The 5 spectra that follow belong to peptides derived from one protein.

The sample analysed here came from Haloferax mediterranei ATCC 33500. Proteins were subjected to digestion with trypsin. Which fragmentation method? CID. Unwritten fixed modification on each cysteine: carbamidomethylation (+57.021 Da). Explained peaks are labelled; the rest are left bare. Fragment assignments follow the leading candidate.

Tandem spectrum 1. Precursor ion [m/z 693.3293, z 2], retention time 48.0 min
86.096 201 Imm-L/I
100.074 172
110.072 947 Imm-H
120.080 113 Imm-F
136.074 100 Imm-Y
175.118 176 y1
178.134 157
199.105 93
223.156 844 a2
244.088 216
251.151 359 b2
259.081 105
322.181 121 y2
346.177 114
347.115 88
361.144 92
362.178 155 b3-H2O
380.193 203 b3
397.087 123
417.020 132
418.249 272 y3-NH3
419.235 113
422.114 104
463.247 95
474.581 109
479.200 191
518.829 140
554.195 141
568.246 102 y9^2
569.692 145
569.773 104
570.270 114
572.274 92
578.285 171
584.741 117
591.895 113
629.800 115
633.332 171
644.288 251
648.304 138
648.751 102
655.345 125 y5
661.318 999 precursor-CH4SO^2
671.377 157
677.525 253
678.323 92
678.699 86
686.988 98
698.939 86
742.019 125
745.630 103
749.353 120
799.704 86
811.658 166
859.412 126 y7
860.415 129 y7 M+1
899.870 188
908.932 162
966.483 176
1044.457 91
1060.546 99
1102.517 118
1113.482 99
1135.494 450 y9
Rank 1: HIEM[Oxidation]GM[Oxidation]YGIFR
Match confidence: very likely, 90%

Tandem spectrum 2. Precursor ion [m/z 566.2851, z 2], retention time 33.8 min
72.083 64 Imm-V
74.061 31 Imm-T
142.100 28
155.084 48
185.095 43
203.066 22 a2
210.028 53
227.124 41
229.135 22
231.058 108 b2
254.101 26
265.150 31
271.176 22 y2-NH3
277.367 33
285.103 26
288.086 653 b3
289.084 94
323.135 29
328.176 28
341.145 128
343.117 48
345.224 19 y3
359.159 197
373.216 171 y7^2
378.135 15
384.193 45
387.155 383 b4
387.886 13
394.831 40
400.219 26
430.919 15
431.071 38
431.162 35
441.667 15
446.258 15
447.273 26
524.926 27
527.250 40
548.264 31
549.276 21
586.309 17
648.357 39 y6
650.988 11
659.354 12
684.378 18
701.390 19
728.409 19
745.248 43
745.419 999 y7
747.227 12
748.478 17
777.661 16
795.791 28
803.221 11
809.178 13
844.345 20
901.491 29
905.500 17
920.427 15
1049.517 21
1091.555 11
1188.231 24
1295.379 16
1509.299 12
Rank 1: DDGVPTTTGIR
Match confidence: very likely, 95%

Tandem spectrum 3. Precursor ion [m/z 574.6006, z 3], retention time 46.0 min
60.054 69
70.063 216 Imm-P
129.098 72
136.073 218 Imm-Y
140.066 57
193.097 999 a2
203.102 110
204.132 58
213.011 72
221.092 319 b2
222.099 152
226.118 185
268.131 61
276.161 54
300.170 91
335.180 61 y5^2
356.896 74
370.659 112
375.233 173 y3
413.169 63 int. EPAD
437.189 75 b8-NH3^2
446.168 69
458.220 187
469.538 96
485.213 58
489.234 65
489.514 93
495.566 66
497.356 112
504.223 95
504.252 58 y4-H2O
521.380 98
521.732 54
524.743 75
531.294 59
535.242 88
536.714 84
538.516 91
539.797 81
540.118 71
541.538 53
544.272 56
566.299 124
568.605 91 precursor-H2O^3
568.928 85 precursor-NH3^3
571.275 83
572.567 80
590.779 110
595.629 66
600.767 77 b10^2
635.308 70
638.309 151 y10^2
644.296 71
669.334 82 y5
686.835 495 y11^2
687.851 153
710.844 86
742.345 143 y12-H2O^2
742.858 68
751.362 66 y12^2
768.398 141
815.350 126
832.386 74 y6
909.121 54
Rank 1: GYEPADKEYFM[Oxidation]TVR
Match confidence: near certain, 99%

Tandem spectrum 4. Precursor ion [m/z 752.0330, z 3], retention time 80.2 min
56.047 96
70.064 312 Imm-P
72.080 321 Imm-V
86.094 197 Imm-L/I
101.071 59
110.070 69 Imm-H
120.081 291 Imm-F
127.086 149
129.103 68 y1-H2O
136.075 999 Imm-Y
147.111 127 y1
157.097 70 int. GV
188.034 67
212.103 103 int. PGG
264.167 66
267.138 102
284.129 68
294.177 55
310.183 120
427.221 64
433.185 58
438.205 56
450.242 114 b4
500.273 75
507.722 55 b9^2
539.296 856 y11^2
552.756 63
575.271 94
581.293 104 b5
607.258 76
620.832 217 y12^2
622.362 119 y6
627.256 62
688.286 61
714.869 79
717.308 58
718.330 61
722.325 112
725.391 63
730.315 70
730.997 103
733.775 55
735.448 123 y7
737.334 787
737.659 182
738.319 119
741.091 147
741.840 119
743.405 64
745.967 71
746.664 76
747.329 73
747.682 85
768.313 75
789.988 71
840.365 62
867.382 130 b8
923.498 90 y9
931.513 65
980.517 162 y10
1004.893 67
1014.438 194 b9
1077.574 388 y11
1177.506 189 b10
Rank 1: VNHVMNGDFYPGGMLGGVVYK
Match confidence: near certain, 99%

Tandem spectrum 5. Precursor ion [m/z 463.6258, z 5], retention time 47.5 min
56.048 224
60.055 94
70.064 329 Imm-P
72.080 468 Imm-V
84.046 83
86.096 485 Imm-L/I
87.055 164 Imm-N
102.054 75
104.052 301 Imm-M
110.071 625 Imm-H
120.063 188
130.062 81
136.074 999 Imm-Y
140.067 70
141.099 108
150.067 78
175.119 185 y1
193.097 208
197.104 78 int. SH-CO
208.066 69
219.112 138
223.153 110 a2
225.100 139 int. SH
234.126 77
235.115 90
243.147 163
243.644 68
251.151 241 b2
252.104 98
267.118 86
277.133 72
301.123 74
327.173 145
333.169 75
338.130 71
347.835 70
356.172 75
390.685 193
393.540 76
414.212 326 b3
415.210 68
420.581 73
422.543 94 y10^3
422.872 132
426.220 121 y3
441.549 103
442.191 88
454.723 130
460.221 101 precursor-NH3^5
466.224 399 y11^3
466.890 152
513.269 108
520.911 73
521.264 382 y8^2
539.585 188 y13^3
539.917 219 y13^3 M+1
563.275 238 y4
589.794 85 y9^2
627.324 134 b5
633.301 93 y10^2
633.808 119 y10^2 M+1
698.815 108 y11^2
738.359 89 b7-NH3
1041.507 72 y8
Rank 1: LHYVNAGYMSHPMHIHNHR
Match confidence: near certain, 99%

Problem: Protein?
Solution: Membrane protein (aniA, I3R6M2).

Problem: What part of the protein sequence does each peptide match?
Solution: DDGVPTTTGIR (154-164), HIEMGMYGIFR (194-204), GYEPADKEYFMTVR (209-222), LHYVNAGYMSHPMHIHNHR (278-296), VNHVMNGDFYPGGMLGGVVYK (346-366).

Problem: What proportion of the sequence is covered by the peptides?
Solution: Of 386 residues, they cover 76 (20%).